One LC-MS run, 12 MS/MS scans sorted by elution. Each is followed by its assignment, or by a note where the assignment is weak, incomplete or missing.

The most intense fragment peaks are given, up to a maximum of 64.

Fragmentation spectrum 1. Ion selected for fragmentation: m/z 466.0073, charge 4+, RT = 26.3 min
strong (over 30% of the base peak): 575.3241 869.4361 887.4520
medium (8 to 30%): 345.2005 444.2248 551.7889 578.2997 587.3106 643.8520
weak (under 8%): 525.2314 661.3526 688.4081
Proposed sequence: FKALDLASKPEGTGTPTK
Confidence in the match: 90%
Mods: none
Molecular formula: C83H137N21O27
Explained intensity: 89%
Cleavages seen: 5 of 17
Measured neutral mass: 1860.000 Da
Fragment matches: 661.35 (y7) | 887.45 (y9) | 444.22 (y9^2) | 551.79 (y11^2) | 587.31 (y12^2) | 643.85 (y13^2) | 575.32 (b5) | 688.41 (b6) | 869.44 (y9-H2O) | 578.30 (y12-H2O^2)

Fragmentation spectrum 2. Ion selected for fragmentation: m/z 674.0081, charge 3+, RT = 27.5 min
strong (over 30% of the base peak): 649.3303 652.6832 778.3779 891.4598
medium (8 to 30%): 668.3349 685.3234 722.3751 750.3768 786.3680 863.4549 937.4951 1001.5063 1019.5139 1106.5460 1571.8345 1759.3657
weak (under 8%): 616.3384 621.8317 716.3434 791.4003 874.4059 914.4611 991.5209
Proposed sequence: RLTYDEIQSKTYM(ox)EVK
Confidence in the match: 90%
Mods: oxidation on M13
Molecular formula: C88H142N22O30S
Explained intensity: 72%
Cleavages seen: 7 of 15
Measured neutral mass: 2019.002 Da
Fragment matches: 685.32 (y5) | 786.37 (y6) | 914.46 (y7) | 1001.51 (y8) | 621.83 (y10^2) | 649.33 (b5) | 778.38 (b6) | 891.46 (b7) | 1019.51 (b8) | 1106.55 (b9) | 722.38 (y6-CH4SO) | 937.50 (y8-CH4SO) | 750.38 (a6) | 991.52 (a8) | 668.33 (parent-NH3^3)

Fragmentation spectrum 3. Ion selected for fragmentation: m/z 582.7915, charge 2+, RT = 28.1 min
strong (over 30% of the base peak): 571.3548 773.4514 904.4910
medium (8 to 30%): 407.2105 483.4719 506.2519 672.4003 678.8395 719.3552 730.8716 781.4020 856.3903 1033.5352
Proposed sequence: MEMTTPVVTR
Confidence in the match: 99%
Mods: none
Molecular formula: C48H85N13O16S2
Explained intensity: 74%
Cleavages seen: 5 of 9
Measured neutral mass: 1163.568 Da
Fragment matches: 571.35 (y5) | 672.40 (y6) | 773.45 (y7) | 904.49 (y8) | 1033.54 (y9)

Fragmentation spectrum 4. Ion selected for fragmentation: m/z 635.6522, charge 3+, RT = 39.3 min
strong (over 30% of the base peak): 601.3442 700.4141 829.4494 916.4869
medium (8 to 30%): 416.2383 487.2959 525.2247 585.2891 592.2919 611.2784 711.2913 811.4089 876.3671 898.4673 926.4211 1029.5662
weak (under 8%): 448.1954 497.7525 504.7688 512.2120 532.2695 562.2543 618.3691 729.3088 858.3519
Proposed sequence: EGQLDEGFLSEVNAQLR
Confidence in the match: 90%
Mods: none
Molecular formula: C81H129N23O30
Explained intensity: 74%
Cleavages seen: 7 of 16
Measured neutral mass: 1903.935 Da
Fragment matches: 487.30 (y4) | 601.34 (y5) | 700.41 (y6) | 829.45 (y7) | 916.49 (y8) | 1029.57 (y9) | 729.31 (b7) | 876.37 (b8) | 898.47 (y8-H2O) | 525.22 (b5-H2O) | 711.29 (b7-H2O) | 858.35 (b8-H2O)

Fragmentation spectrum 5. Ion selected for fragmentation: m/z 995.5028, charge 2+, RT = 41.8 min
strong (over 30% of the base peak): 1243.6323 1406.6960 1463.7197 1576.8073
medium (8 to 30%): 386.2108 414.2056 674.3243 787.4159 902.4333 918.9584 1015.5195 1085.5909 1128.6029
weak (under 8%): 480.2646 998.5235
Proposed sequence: ANDILGYDLLDIC(cam)VNGPK
Confidence in the match: 99%
Mods: carbamidomethylation on C13
Molecular formula: C87H140N22O29S
Explained intensity: 84%
Cleavages seen: 9 of 17
Measured neutral mass: 1988.991 Da
Fragment matches: 674.32 (y6) | 787.42 (y7) | 902.43 (y8) | 1015.52 (y9) | 1128.60 (y10) | 1243.63 (y11) | 1406.70 (y12) | 1463.72 (y13) | 1576.81 (y14) | 414.21 (b4)

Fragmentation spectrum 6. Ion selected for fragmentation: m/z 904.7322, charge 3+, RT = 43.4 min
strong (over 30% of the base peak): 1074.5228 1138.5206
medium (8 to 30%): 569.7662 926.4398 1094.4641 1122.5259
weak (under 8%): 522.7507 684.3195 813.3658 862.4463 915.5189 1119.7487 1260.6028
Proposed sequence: FDSSTNLEEAFM(ox)SVPDLETM(ox)NFR
Confidence in the match: 60%
Measured neutral mass: 2711.175 Da
Fragment matches: 684.32 (y5) | 813.37 (y6) | 926.44 (y7) | 1138.52 (y9) | 569.77 (y9^2) | 1094.46 (b10) | 862.45 (y7-CH4SO) | 1074.52 (y9-CH4SO)

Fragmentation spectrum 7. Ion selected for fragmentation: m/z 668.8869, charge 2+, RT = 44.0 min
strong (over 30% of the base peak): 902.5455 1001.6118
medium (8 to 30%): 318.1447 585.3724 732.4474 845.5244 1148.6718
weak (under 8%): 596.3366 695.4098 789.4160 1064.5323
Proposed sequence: ATVYGALIIYPR
Confidence in the match: 45%
Also possible: ATYVGALIIYPR (confidence 15%)
Measured neutral mass: 1335.759 Da
Fragment matches (first sequence): 845.52 (y7) | 902.55 (b9)

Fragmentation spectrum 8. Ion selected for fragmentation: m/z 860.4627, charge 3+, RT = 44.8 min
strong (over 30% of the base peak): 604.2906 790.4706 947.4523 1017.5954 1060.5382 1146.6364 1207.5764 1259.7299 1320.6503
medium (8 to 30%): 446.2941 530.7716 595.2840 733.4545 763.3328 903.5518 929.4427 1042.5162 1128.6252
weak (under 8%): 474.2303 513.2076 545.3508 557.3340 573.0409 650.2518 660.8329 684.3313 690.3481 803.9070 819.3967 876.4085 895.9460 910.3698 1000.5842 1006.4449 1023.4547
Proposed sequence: ALLGSM(ox)TEQIM(ox)LLENIGTSVLVSK
Confidence in the match: 99%
Mods: oxidation on M6 and oxidation on M11
Molecular formula: C111H195N27O38S2
Explained intensity: 79%
Cleavages seen: 12 of 23
Measured neutral mass: 2578.366 Da
Fragment matches: 446.29 (y4) | 733.45 (y7) | 790.47 (y8) | 903.55 (y9) | 1017.60 (y10) | 1146.64 (y11) | 1259.73 (y12) | 690.35 (b7) | 819.40 (b8) | 947.45 (b9) | 1060.54 (b10) | 1207.58 (b11) | 1320.65 (b12) | 1000.58 (y10-NH3) | 1128.63 (y11-H2O) | 929.44 (b9-H2O) | 1042.52 (b10-H2O)

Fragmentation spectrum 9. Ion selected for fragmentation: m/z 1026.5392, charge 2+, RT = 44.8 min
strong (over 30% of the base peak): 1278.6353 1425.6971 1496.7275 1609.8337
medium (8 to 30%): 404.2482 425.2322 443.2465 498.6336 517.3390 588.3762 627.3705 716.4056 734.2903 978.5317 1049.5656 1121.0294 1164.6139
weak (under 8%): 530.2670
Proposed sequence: ESLILAFNDAGGFEALVTGK
Confidence in the match: 90%
Mods: none
Molecular formula: C93H146N22O30
Explained intensity: 83%
Cleavages seen: 9 of 19
Measured neutral mass: 2051.064 Da
Fragment matches: 404.25 (y4) | 517.34 (y5) | 588.38 (y6) | 978.53 (y10) | 1049.57 (y11) | 1278.64 (y13) | 1425.70 (y14) | 1496.73 (y15) | 1609.83 (y16) | 443.25 (b4) | 627.37 (b6) | 425.23 (b4-H2O)

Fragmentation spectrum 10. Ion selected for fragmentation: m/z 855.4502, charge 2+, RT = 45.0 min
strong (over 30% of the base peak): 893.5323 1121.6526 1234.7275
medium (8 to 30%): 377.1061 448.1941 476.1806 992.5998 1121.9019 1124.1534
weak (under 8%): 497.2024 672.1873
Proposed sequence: DM(ox)NVIEVPTFLFIR
Confidence in the match: 90%
Mods: oxidation on M2
Molecular formula: C79H124N18O22S
Explained intensity: 86%
Cleavages seen: 5 of 13
Measured neutral mass: 1708.886 Da
Fragment matches: 893.53 (y7) | 992.60 (y8) | 1121.65 (y9) | 1234.73 (y10) | 377.11 (b3) | 476.18 (b4)

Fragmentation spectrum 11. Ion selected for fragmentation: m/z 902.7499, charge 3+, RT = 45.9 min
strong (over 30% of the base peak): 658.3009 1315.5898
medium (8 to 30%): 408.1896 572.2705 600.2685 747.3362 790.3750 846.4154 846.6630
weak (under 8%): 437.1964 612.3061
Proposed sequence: (pyro)-QVEPYFVAETIMPGETGFDSYGASK
Confidence in the match: 90%
Mods: cyclisation to pyroglutamate on the N-terminus
Molecular formula: C123H176N26O41S
Explained intensity: 80%
Cleavages seen: 6 of 24
Measured neutral mass: 2705.228 Da
Fragment matches: 612.31 (y6) | 1315.59 (y13) | 658.30 (y13^2) | 437.20 (b4) | 600.27 (b5) | 747.34 (b6) | 846.42 (b7)

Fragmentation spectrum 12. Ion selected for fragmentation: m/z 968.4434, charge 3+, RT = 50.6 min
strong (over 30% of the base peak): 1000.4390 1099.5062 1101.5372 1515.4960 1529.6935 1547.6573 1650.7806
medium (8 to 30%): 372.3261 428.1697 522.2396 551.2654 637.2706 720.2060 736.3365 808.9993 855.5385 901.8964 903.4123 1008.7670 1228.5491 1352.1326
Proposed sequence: LPDSFRPSSNPGTGDFEVTYVDDTMR
Confidence in the match: 90%
Mods: none
Molecular formula: C125H187N33O45S
Explained intensity: 57%
Cleavages seen: 8 of 25
Measured neutral mass: 2902.308 Da
Fragment matches: 522.24 (y4) | 637.27 (y5) | 736.34 (y6) | 1000.44 (y8) | 1099.51 (y9) | 1228.55 (y10) | 1547.66 (y13) | 901.90 (y16^2) | 1101.54 (b10) | 551.27 (b10^2)

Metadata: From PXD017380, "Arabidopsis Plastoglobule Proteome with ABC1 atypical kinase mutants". The origin of the sample is Arabidopsis thaliana. Conditions of this sample: strain: Col-0; time: 2.5 weeks growth; medium: soil, 16 hour photoperiod. For digestion, trypsin was used. Instrument | Q Exactive.